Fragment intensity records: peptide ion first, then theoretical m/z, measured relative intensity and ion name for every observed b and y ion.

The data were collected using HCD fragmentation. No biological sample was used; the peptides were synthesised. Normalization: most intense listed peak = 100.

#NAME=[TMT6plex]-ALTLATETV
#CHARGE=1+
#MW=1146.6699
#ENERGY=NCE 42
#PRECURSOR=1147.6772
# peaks
(800.508 3) <b6>, (699.460 14) <b5>,
(628.423 25) <b4>, (515.339 83) <b3>,
(414.291 75) <b2>, (301.207 100) <b1>,
(219.134 2) <y2>

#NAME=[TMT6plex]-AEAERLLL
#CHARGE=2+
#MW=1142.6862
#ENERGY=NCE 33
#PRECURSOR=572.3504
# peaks
(843.493 19) <y7>, (714.451 26) <y6>,
(643.414 7) <y5>, (630.330 35) <b4>,
(514.371 26) <y4>, (506.803 100) <b7++>,
(501.287 22) <b3>, (450.261 31) <b6++>,
(430.250 35) <b2>, (393.719 85) <b5++>,
(301.207 20) <b1>, (245.186 23) <y2>,
(132.102 9) <y1>

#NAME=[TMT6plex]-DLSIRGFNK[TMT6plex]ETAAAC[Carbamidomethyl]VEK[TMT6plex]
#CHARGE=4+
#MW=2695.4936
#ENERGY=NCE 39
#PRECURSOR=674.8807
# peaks
(1207.619 2) <y9>, (1132.631 4) <b8>,
(1078.576 4) <y8>, (1047.064 2) <b15++>,
(1018.588 2) <b7>, (977.529 5) <y7>,
(967.049 5) <b14++>, (942.008 2) <y13++>,
(931.530 8) <b13++>, (906.492 9) <y6>,
(896.012 6) <b12++>, (860.493 7) <b11++>,
(839.964 5) <y11++>, (835.455 13) <y5>,
(814.498 2) <b5>, (809.969 5) <b10++>,
(784.775 5) <y17+++>, (782.942 3) <y10++>,
(774.416 4) <b17+++>, (764.417 19) <y4>,
(745.448 5) <b9++>, (731.401 6) <b16+++>,
(698.379 9) <b15+++>, (658.397 14) <b4>,
(645.035 11) <b14+++>, (621.356 19) <b13+++>,
(604.387 35) <y3>, (597.677 15) <b12+++>,
(573.998 12) <b11+++>, (566.819 3) <b8++>,
(545.313 33) <b3>, (540.315 12) <b10+++>,
(509.798 1) <b7++>, (505.318 88) <y2>,
(497.301 2) <b9+++>, (458.281 16) <b2>,
(436.264 1) <b6++>, (407.753 11) <b5++>,
(382.712 2) <y4++>, (376.276 100) <y1>,
(345.197 64) <b1>, (253.163 4) <y2++>

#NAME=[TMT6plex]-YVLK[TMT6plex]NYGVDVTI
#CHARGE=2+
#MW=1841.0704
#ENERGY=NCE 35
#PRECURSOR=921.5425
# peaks
(1350.783 1) <y10>, (1237.699 2) <y9>,
(1076.687 2) <b5>, (962.644 2) <b4>,
(855.995 8) <b11++>, (805.471 15) <b10++>,
(755.937 100) <b9++>, (698.424 11) <b8++>,
(648.889 18) <b7++>, (620.379 7) <b6++>,
(605.386 4) <b3>, (492.302 8) <b2>,
(393.234 10) <b1>, (233.150 4) <y2>

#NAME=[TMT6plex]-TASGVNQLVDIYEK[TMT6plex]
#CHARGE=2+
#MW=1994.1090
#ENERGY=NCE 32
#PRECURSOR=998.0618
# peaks
(1664.906 7) <y13>, (1619.848 14) <b13>,
(1593.869 14) <y12>, (1506.837 14) <y11>,
(1490.805 14) <b12>, (1350.747 36) <y9>,
(1327.742 29) <b11>, (1236.704 14) <y8>,
(1214.658 93) <b10>, (1108.645 29) <y7>,
(1099.631 36) <b9>, (1000.562 50) <b8>,
(995.561 43) <y6>, (896.493 71) <y5>,
(887.478 57) <b7>, (781.466 100) <y4>,
(759.420 36) <b6>, (668.382 79) <y3>,
(645.377 50) <b5>, (546.308 43) <b4>,
(505.318 43) <y2>, (489.287 36) <b3>,
(402.255 43) <b2>, (376.276 86) <y1>,
(331.218 43) <b1>

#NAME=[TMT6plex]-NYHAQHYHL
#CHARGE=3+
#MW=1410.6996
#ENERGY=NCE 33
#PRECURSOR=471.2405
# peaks
(843.431 40) <b5>, (768.379 14) <y6>,
(715.372 19) <b4>, (697.342 7) <y5>,
(644.335 24) <b3>, (640.810 8) <b8++>,
(572.280 46) <b7++>, (569.283 15) <y4>,
(507.276 83) <b2>, (490.749 100) <b6++>,
(432.224 13) <y3>, (422.219 33) <b5++>,
(384.693 5) <y6++>, (358.190 27) <b4++>,
(344.213 22) <b1>, (322.671 65) <b3++>,
(269.161 55) <y2>, (132.102 17) <y1>

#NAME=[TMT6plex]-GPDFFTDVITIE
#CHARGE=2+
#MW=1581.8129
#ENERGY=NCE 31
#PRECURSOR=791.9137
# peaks
(1322.683 7) <b10>, (1221.635 23) <b9>,
(1108.551 58) <b8>, (1009.483 100) <b7>,
(894.456 13) <b6>, (793.408 27) <b5>,
(646.340 37) <b4>, (499.271 14) <b3>,
(475.276 2) <y4>, (362.192 9) <y3>,
(261.145 27) <y2>, (148.060 9) <y1>

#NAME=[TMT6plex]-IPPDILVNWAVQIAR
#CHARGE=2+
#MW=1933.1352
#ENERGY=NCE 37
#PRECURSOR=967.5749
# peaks
(1591.896 97) <y14>, (1494.843 23) <y13>,
(1397.790 16) <y12>, (1348.783 2) <b10>,
(1282.763 33) <y11>, (1169.679 20) <y10>,
(1091.666 4) <b8>, (1056.595 22) <y9>,
(977.623 3) <b7>, (957.526 26) <y8>,
(878.555 3) <b6>, (843.484 14) <y7>,
(796.451 42) <y14++>, (765.471 4) <b5>,
(747.925 2) <y13++>, (657.404 11) <y6>,
(652.387 10) <b4>, (586.367 5) <y5>,
(487.299 5) <y4>, (440.307 5) <b2>,
(359.240 2) <y3>, (343.254 100) <b1>,
(246.156 3) <y2>, (175.119 11) <y1>

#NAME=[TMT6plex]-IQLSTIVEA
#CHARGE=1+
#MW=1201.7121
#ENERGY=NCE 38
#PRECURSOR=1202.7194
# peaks
(1113.672 3) <b8>, (984.629 7) <b7>,
(885.561 16) <b6>, (772.477 43) <b5>,
(671.429 46) <b4>, (584.397 37) <b3>,
(471.313 100) <b2>, (343.254 67) <b1>

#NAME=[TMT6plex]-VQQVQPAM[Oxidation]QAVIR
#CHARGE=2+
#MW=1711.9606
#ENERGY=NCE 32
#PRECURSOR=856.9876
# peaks
(1538.856 3) <b12>, (1425.772 2) <b11>,
(1384.737 12) <y12>, (1326.704 2) <b10>,
(1256.678 6) <y11>, (1128.619 8) <y10>,
(1127.608 3) <b8>, (1029.551 13) <y9>,
(980.573 12) <b7>, (909.536 2) <b6>,
(901.492 25) <y8>, (812.483 100) <b5>,
(733.403 2) <y6>, (684.424 52) <b4>,
(586.367 16) <y5>, (585.356 52) <b3>,
(458.309 11) <y4>, (457.297 42) <b2>,
(387.271 4) <y3>, (329.239 71) <b1>,
(288.203 6) <y2>, (175.119 39) <y1>